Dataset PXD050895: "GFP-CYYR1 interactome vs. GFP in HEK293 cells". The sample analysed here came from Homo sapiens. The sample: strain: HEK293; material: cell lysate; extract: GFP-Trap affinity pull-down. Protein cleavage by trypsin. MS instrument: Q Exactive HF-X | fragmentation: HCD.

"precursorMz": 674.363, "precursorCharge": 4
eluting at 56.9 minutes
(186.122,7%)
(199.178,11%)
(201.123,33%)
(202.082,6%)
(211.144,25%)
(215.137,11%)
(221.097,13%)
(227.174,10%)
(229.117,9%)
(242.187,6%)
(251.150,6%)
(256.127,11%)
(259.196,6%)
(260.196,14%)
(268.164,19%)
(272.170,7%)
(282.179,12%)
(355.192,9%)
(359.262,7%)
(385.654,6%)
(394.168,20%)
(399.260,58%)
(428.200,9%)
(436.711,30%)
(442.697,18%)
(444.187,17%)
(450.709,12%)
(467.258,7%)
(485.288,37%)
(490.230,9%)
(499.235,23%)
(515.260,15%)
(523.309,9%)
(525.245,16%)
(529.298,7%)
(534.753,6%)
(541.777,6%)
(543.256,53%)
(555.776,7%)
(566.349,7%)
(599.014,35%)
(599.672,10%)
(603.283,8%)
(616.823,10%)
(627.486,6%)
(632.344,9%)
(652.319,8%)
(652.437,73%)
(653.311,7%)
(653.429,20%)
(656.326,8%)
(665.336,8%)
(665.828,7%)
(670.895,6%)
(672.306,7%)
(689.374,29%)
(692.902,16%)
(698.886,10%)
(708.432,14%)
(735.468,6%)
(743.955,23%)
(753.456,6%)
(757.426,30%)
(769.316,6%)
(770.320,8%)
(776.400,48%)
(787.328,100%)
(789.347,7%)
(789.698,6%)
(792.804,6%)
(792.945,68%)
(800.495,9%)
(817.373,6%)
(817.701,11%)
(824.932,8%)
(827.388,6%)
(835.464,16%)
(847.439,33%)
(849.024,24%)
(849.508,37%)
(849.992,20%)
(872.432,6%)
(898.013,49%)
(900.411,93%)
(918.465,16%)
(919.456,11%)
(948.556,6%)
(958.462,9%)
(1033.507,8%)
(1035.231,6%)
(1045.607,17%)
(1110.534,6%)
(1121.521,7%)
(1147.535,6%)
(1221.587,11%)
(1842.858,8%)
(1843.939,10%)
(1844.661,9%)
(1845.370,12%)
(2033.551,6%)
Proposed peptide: TICM(+15.99)QHGPLLTFHLNLTQGTALIR
Assignment confidence: 90%
Formula: C119H196N34O33S2; Explained intensity: 17%; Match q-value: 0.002; Protein: Trinucleotide repeat-containing gene 6B protein (TNRC6B, Q9UPQ9); Location: 1666-1689; Observed mass: 2693.423 Da
Fragment ions: b2+ at 215.137 | b7-NH3++ at 385.654 | b7++ at 394.168 | b8++ at 442.697 | b9-H2O++ at 490.230 | b9++ at 499.235 | b10++ at 555.776 | b7-H2O+ at 769.316 | b7+ at 787.328 | y14++ at 792.945 | b16++ at 918.465 | b10+ at 1110.534